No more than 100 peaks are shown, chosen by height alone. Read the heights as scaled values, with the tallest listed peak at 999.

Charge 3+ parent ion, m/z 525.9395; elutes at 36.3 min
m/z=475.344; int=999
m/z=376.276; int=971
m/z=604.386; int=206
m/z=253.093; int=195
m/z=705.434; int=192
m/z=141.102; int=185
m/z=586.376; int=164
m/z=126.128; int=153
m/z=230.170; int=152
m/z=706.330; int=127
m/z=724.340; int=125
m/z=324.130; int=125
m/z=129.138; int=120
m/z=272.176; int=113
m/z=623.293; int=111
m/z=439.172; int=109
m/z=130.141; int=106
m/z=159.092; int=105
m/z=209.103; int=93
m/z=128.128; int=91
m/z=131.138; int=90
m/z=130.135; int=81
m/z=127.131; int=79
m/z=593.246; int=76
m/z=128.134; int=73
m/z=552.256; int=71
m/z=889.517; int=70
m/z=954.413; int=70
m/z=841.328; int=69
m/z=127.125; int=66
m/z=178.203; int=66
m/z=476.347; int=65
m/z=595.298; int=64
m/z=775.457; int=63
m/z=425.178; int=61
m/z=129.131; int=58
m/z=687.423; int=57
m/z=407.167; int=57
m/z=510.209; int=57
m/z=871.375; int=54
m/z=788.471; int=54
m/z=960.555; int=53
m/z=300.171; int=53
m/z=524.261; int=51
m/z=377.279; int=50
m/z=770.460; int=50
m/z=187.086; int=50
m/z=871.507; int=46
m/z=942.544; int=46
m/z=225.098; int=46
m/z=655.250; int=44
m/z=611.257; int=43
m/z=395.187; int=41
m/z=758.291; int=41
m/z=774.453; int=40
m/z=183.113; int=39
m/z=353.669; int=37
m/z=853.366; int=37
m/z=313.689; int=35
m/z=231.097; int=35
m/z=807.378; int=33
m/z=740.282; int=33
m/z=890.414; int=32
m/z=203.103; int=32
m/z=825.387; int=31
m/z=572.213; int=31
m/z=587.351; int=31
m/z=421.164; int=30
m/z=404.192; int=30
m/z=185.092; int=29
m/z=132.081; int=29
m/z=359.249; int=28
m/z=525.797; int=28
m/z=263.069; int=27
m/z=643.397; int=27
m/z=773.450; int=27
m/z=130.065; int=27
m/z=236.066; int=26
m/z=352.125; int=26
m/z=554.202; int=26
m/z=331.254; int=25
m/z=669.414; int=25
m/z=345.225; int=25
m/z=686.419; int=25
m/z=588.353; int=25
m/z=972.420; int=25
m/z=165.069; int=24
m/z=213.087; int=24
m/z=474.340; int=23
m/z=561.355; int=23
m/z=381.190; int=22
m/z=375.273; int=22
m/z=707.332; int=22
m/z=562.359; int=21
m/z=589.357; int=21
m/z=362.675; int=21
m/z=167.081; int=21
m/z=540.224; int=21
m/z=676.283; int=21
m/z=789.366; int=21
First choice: LWDHATM[+15.9949]TEVK[+229.1629]
ID confidence: high
Alternative assignments: -
Mods: oxidation on M7 and a TMT 6/10/11-plex tag on K11; Formula: C67[13C]4H111N16[15N]O21S; Theoretical neutral mass: 1574.7966 Da; Precursor mass error: +0.1 ppm; Share of listed intensity explained: 76%; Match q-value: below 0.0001; Source protein: Serine-threonine kinase receptor-associated protein (Strap, Q9Z1Z2); Location: 168-178; Measured neutral mass: 1574.797 Da; Stretches of unproven order: L1-W2, D3-H4
Fragment assignments: tag reporter (126.128) | tag reporter (127.125) | tag reporter (127.131) | tag reporter (128.128) | tag reporter (128.134) | tag reporter (129.131) | tag reporter (129.138) | tag reporter (130.135) | tag reporter (130.141) | tag reporter (131.138) | immonium W (159.092) | TE-CO internal (203.103) | HA internal (209.103) | TE-H2O internal (213.087) | DH-CO internal (225.098) | tag ion (230.170) | TE internal (231.097) | DH internal (253.093) | a2 (272.176) | b2 (300.171) | DHA internal (324.130) | b6-H2O++ (353.669) | y1-NH3 (359.249) | b6++ (362.675) | y1 (376.276) | y1 M+1 (377.279) | DHAT internal (425.178) | WDH internal (439.172) | y2 (475.344) | y2 M+1 (476.347) | WDHA internal (510.209) | a4 (524.261) | b4 (552.256) | y3-H2O (586.376) | a5 (595.298) | y3 (604.386) | b5 (623.293) | y4-H2O (687.423) | y4 (705.434) | b6-H2O (706.330) | b6-H2O M+1 (707.332) | b6 (724.340) | y5-CH4SO (788.471) | b7-CH4SO (807.378) | b7-H2O (853.366) | b7 (871.375) | y6-CH4SO (889.517) | b8-H2O (954.413) | y7-CH4SO (960.555) | b8 (972.420)

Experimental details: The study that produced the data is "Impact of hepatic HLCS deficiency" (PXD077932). The sample originates from Mus musculus. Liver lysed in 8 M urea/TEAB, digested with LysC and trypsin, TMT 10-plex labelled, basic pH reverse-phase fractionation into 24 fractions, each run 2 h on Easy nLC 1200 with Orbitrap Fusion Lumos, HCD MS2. Conditions of this sample: run type: fraction series; material: liver; genotype: Hlcs floxed; time: 24 h fasted; tmt mix: eGFP-injected control and iCre-injected Hlcs liver knockout; fraction: 17. Protein cleavage by trypsin. Acquired on Orbitrap Fusion Lumos with HCD.